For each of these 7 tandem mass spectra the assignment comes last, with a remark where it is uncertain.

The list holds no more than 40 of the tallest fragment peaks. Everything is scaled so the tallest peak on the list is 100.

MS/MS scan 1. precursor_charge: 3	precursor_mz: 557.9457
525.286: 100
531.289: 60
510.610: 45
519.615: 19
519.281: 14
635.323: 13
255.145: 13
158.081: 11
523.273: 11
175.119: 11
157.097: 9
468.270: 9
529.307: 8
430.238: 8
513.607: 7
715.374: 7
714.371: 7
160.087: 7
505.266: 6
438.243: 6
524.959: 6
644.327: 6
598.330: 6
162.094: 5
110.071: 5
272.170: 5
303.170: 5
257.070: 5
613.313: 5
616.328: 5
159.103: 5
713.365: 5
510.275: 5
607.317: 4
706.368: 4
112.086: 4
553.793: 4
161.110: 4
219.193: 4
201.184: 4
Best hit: [iTRAQ8plex]-YHNRTS[Phospho]VSAPR
P(correct): 95%
Modifications: an iTRAQ 8-plex tag on the N-terminus and phosphorylation on S6; Formula: C61[13C]7H111N23[15N]O23P; Intensity explained: 43%
Interpreted peaks:
525.286: 100 = prec-H3PO4(3+)
531.289: 60 = unassigned
510.610: 45 = unassigned
519.615: 19 = unassigned
519.281: 14 = unassigned
635.323: 13 = unassigned
255.145: 13 = y2-NH3
158.081: 11 = unassigned
523.273: 11 = b6-H3PO4(2+)
175.119: 11 = y1
157.097: 9 = unassigned
468.270: 9 = b1
529.307: 8 = y5
430.238: 8 = y4
513.607: 7 = unassigned
715.374: 7 = unassigned
714.371: 7 = unassigned
160.087: 7 = unassigned
505.266: 6 = unassigned
438.243: 6 = b4(2+)
524.959: 6 = unassigned
644.327: 6 = unassigned
598.330: 6 = y6-H3PO4
162.094: 5 = unassigned
110.071: 5 = H immonium
272.170: 5 = y2
303.170: 5 = b2(2+)
257.070: 5 = unassigned
613.313: 5 = unassigned
616.328: 5 = b8-H3PO4(2+)
159.103: 5 = unassigned
713.365: 5 = unassigned
510.275: 5 = unassigned
607.317: 4 = unassigned
706.368: 4 = unassigned
112.086: 4 = R-NH3 immonium
553.793: 4 = y10-H3PO4(2+)
161.110: 4 = unassigned
219.193: 4 = unassigned
201.184: 4 = unassigned

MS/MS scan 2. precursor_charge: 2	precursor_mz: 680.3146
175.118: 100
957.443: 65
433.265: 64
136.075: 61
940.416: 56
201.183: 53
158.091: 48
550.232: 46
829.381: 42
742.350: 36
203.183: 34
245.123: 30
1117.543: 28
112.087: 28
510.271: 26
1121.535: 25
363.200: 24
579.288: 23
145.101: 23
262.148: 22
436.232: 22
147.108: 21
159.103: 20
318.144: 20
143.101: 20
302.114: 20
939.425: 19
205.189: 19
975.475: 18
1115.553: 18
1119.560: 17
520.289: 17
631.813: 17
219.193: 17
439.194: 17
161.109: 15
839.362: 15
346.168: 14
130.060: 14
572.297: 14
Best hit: [iTRAQ8plex]-QSYS[Phospho]FTSR
P(correct): 95%
Modifications: an iTRAQ 8-plex tag on the N-terminus and phosphorylation on S4; Formula: C49[13C]7H87N15[15N]O21P; Intensity explained: 44%
Interpreted peaks:
175.118: 100 = y1
957.443: 65 = unassigned
433.265: 64 = b1
136.075: 61 = Y immonium
940.416: 56 = unassigned
201.183: 53 = unassigned
158.091: 48 = y1-NH3
550.232: 46 = unassigned
829.381: 42 = y7-H3PO4
742.350: 36 = y6-H3PO4
203.183: 34 = unassigned
245.123: 30 = y2-NH3
1117.543: 28 = unassigned
112.087: 28 = R-NH3 immonium
510.271: 26 = y4
1121.535: 25 = unassigned
363.200: 24 = y3
579.288: 23 = y5-H3PO4
145.101: 23 = unassigned
262.148: 22 = y2
436.232: 22 = unassigned
147.108: 21 = unassigned
159.103: 20 = unassigned
318.144: 20 = unassigned
143.101: 20 = unassigned
302.114: 20 = unassigned
939.425: 19 = unassigned
205.189: 19 = unassigned
975.475: 18 = unassigned
1115.553: 18 = unassigned
1119.560: 17 = unassigned
520.289: 17 = unassigned
631.813: 17 = unassigned
219.193: 17 = unassigned
439.194: 17 = unassigned
161.109: 15 = unassigned
839.362: 15 = unassigned
346.168: 14 = y3-NH3
130.060: 14 = unassigned
572.297: 14 = unassigned

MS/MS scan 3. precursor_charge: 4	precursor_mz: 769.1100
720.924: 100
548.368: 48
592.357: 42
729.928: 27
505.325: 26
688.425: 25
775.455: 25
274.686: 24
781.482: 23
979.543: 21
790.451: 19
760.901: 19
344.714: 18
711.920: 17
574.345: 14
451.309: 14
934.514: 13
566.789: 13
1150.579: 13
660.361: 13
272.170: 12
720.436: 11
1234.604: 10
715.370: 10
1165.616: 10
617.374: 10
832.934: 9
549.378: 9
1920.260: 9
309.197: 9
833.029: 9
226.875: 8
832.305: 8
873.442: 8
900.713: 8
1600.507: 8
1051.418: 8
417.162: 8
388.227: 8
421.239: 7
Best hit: [iTRAQ8plex]-TVSPTSGSESGQSATEDAGFSAS[Phospho]PK[iTRAQ8plex]
P(correct): 90%
Modifications: an iTRAQ 8-plex tag on the N-terminus, phosphorylation on S23 and an iTRAQ 8-plex tag on K25; Formula: C111[13C]14H202N33[15N]2O52P; Intensity explained: 51%
Interpreted peaks:
720.924: 100 = unassigned
548.368: 48 = y2
592.357: 42 = b3
729.928: 27 = unassigned
505.325: 26 = b2
688.425: 25 = y4-H3PO4
775.455: 25 = y5-H3PO4
274.686: 24 = y2(2+)
781.482: 23 = unassigned
979.543: 21 = y7-H3PO4
790.451: 19 = b5
760.901: 19 = unassigned
344.714: 18 = y4-H3PO4(2+)
711.920: 17 = unassigned
574.345: 14 = b3-H2O
451.309: 14 = y1
934.514: 13 = b7
566.789: 13 = unassigned
1150.579: 13 = b9
660.361: 13 = unassigned
272.170: 12 = unassigned
720.436: 11 = unassigned
1234.604: 10 = unassigned
715.370: 10 = y3
1165.616: 10 = y9-H3PO4
617.374: 10 = unassigned
832.934: 9 = unassigned
549.378: 9 = unassigned
1920.260: 9 = unassigned
309.197: 9 = y3-H3PO4(2+)
833.029: 9 = unassigned
226.875: 8 = unassigned
832.305: 8 = unassigned
873.442: 8 = y5
900.713: 8 = unassigned
1600.507: 8 = unassigned
1051.418: 8 = unassigned
417.162: 8 = int(ATED)
388.227: 8 = y5-H3PO4(2+)
421.239: 7 = unassigned

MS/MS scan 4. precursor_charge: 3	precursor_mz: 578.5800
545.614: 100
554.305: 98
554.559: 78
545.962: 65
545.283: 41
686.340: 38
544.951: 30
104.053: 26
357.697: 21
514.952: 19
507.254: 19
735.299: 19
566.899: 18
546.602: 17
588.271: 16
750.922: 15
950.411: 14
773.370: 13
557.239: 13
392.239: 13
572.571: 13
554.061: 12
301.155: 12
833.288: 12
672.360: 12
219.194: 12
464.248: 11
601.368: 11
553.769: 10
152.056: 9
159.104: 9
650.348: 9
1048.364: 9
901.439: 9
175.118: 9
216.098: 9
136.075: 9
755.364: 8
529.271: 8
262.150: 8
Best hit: [iTRAQ8plex]-SYMSQM[Oxidation]S[Phospho]EQSR
P(correct): 70%
Other candidates: [iTRAQ8plex]-SYMSQM[Oxidation]SEQS[Phospho]R, probability 30%
Interpreted peaks, assuming the first:
545.614: 100 = unassigned
554.305: 98 = unassigned
554.559: 78 = unassigned
545.962: 65 = unassigned
545.283: 41 = unassigned
686.340: 38 = b3
544.951: 30 = unassigned
104.053: 26 = M immonium
357.697: 21 = unassigned
514.952: 19 = unassigned
507.254: 19 = unassigned
735.299: 19 = y6-H3PO4
566.899: 18 = unassigned
546.602: 17 = unassigned
588.271: 16 = y5-H3PO4
750.922: 15 = unassigned
950.411: 14 = y8-H3PO4
773.370: 13 = b4
557.239: 13 = prec-CH4SO(3+)
392.239: 13 = b1
572.571: 13 = prec-H2O(3+)
554.061: 12 = unassigned
301.155: 12 = unassigned
833.288: 12 = y6
672.360: 12 = unassigned
219.194: 12 = unassigned
464.248: 11 = unassigned
601.368: 11 = unassigned
553.769: 10 = unassigned
152.056: 9 = unassigned
159.104: 9 = unassigned
650.348: 9 = unassigned
1048.364: 9 = y8
901.439: 9 = b5
175.118: 9 = y1
216.098: 9 = unassigned
136.075: 9 = Y immonium
755.364: 8 = b4-H2O
529.271: 8 = unassigned
262.150: 8 = y2

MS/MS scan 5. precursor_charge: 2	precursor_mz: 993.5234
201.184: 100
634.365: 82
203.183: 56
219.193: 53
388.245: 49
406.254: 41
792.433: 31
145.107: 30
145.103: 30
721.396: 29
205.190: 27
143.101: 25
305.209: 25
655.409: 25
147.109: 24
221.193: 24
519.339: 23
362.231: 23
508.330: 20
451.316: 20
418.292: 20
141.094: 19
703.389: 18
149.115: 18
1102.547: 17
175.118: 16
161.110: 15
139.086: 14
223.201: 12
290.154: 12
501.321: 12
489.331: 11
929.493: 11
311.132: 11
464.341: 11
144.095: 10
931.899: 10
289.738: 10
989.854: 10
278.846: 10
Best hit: [iTRAQ8plex]-TLDSATS[Phospho]TGIFGK[iTRAQ8plex]
P(correct): 40%
Other candidates: [iTRAQ8plex]-TLDSAT[Phospho]STGIFGK[iTRAQ8plex], probability 40%; [iTRAQ8plex]-TLDSATST[Phospho]GIFGK[iTRAQ8plex], probability 15%
Interpreted peaks, assuming the first:
201.184: 100 = unassigned
634.365: 82 = b3
203.183: 56 = unassigned
219.193: 53 = unassigned
388.245: 49 = unassigned
406.254: 41 = b1
792.433: 31 = b5
145.107: 30 = unassigned
145.103: 30 = unassigned
721.396: 29 = b4
205.190: 27 = unassigned
143.101: 25 = unassigned
305.209: 25 = cleaved tag
655.409: 25 = y3
147.109: 24 = unassigned
221.193: 24 = unassigned
519.339: 23 = b2
362.231: 23 = unassigned
508.330: 20 = y2
451.316: 20 = y1
418.292: 20 = unassigned
141.094: 19 = unassigned
703.389: 18 = b4-H2O
149.115: 18 = unassigned
1102.547: 17 = unassigned
175.118: 16 = unassigned
161.110: 15 = unassigned
139.086: 14 = unassigned
223.201: 12 = unassigned
290.154: 12 = unassigned
501.321: 12 = b2-H2O
489.331: 11 = unassigned
929.493: 11 = unassigned
311.132: 11 = unassigned
464.341: 11 = unassigned
144.095: 10 = unassigned
931.899: 10 = unassigned
289.738: 10 = unassigned
989.854: 10 = unassigned
278.846: 10 = unassigned

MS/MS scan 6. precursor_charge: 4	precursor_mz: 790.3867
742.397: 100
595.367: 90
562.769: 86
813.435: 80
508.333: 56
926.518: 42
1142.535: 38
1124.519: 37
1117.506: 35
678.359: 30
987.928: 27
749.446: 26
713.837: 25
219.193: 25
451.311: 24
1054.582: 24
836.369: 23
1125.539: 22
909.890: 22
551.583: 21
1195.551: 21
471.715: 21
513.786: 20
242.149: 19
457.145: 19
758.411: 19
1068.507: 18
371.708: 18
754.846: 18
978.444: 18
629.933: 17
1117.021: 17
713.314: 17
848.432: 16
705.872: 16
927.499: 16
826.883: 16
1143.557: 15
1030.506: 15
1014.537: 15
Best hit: [iTRAQ8plex]-RAQS[Phospho]DSIPDATSGM[Oxidation]SSLQLAM[Oxidation]SGK[iTRAQ8plex]
P(correct): 65%
Other candidates: [iTRAQ8plex]-RAQSDS[Phospho]IPDATSGM[Oxidation]SSLQLAM[Oxidation]SGK[iTRAQ8plex], probability 10%; [iTRAQ8plex]-RAQSDSIPDATSGM[Oxidation]SS[Phospho]LQLAM[Oxidation]SGK[iTRAQ8plex], probability 5%
Interpreted peaks, assuming the first:
742.397: 100 = y4
595.367: 90 = y3
562.769: 86 = b7-H2O(2+)
813.435: 80 = y5
508.333: 56 = y2
926.518: 42 = y6
1142.535: 38 = b7
1124.519: 37 = b7-H2O
1117.506: 35 = unassigned
678.359: 30 = unassigned
987.928: 27 = b16-NH3(2+)
749.446: 26 = unassigned
713.837: 25 = unassigned
219.193: 25 = unassigned
451.311: 24 = y1
1054.582: 24 = y7
836.369: 23 = unassigned
1125.539: 22 = unassigned
909.890: 22 = unassigned
551.583: 21 = unassigned
1195.551: 21 = unassigned
471.715: 21 = b5(2+)
513.786: 20 = unassigned
242.149: 19 = int(LQ)
457.145: 19 = unassigned
758.411: 19 = unassigned
1068.507: 18 = unassigned
371.708: 18 = y4(2+)
754.846: 18 = b11-H2O(2+)
978.444: 18 = unassigned
629.933: 17 = unassigned
1117.021: 17 = unassigned
713.314: 17 = unassigned
848.432: 16 = unassigned
705.872: 16 = unassigned
927.499: 16 = unassigned
826.883: 16 = b13-H2O(2+)
1143.557: 15 = unassigned
1030.506: 15 = unassigned
1014.537: 15 = unassigned

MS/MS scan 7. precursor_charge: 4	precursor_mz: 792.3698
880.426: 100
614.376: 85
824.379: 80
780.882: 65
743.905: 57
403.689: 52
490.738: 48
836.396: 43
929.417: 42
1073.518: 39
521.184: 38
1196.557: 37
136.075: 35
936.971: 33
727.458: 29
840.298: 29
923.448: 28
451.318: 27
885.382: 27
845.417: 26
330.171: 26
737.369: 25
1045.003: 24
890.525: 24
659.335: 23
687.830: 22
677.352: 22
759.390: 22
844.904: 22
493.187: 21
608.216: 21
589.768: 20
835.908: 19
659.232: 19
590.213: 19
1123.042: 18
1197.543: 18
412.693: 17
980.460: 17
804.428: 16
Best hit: [iTRAQ8plex]-GGGGGSM[Oxidation]VGSEIAQSVS[Phospho]TADVDTVDASRR
P(correct): 55%
Other candidates: [iTRAQ8plex]-GGGGGSM[Oxidation]VGSEIAQSVST[Phospho]ADVDTVDASRR, probability 30%
Interpreted peaks, assuming the first:
880.426: 100 = y17-H3PO4(2+)
614.376: 85 = unassigned
824.379: 80 = b7
780.882: 65 = y15-H3PO4(2+)
743.905: 57 = unassigned
403.689: 52 = unassigned
490.738: 48 = unassigned
836.396: 43 = unassigned
929.417: 42 = y17(2+)
1073.518: 39 = y21-H3PO4(2+)
521.184: 38 = unassigned
1196.557: 37 = b11
136.075: 35 = unassigned
936.971: 33 = y18-H3PO4(2+)
727.458: 29 = unassigned
840.298: 29 = unassigned
923.448: 28 = b8
451.318: 27 = unassigned
885.382: 27 = y16-NH3(2+)
845.417: 26 = unassigned
330.171: 26 = unassigned
737.369: 25 = y14-H3PO4(2+)
1045.003: 24 = y20-H3PO4(2+)
890.525: 24 = unassigned
659.335: 23 = b6-H2O
687.830: 22 = y13-H3PO4(2+)
677.352: 22 = b6
759.390: 22 = unassigned
844.904: 22 = y16-H3PO4(2+)
493.187: 21 = unassigned
608.216: 21 = unassigned
589.768: 20 = unassigned
835.908: 19 = unassigned
659.232: 19 = unassigned
590.213: 19 = unassigned
1123.042: 18 = y22-H3PO4(2+)
1197.543: 18 = unassigned
412.693: 17 = unassigned
980.460: 17 = b9
804.428: 16 = y7

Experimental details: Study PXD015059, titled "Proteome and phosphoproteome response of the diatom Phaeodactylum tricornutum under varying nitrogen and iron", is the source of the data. Species sampled: Phaeodactylum tricornutum. For digestion, trypsin was used. The spectra were recorded on LTQ Orbitrap Velos.